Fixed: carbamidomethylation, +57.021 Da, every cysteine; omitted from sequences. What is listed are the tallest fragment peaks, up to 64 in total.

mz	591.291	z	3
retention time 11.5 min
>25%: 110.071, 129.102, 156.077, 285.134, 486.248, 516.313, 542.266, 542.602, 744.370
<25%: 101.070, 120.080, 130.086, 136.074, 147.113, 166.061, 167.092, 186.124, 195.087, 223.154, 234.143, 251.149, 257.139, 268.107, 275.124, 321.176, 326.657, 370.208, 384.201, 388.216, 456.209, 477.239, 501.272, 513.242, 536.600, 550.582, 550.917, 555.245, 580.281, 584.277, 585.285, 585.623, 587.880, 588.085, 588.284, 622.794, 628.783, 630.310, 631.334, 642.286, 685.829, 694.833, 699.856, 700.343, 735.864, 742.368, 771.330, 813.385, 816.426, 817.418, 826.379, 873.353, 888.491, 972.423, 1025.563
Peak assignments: 147.113 [y1], 516.313 [y5], 631.334 [y6], 816.426 [y8], 501.272 [y10(2+)], 630.310 [y12(2+)], 694.833 [y13(2+)], 744.370 [y14(2+)], 542.266 [y15(3+)], 285.134 [b2], 384.201 [b3], 513.242 [b4], 642.286 [b5], 771.330 [b6], 628.783 [b11(2+)], 813.385 [b15(2+)], 129.102 [y1-H2O], 130.086 [y1-NH3], 742.368 [y7-NH3], 685.829 [y13-H2O(2+)], 735.864 [y14-NH3(2+)], 257.139 [a2], 585.285 [precursor-H2O(3+)], 585.623 [precursor-NH3(3+)], 186.124 [internal-GK], 370.208 [internal-PSGK], 101.070 [Q immonium], 110.071 [H immonium], 120.080 [F immonium], 542.602 [y15(3+) 13C]
Likeliest peptide: FHVEEEGKGQDPSGKK (near certain, 99%)
Modifications: none; Molecular formula: C76H118N22O27; Share of listed intensity explained: 64%; Backbone bonds with an ion: 10 of 15; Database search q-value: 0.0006; Protein's organism: Homo sapiens

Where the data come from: Origin (species): Homo sapiens. Sample conditions: material: sperm; extract: acid-extracted protamines, gel bands of protamine 1 and 2. Digestion protease: trypsin. What were the spectra measured on? Orbitrap Fusion Lumos.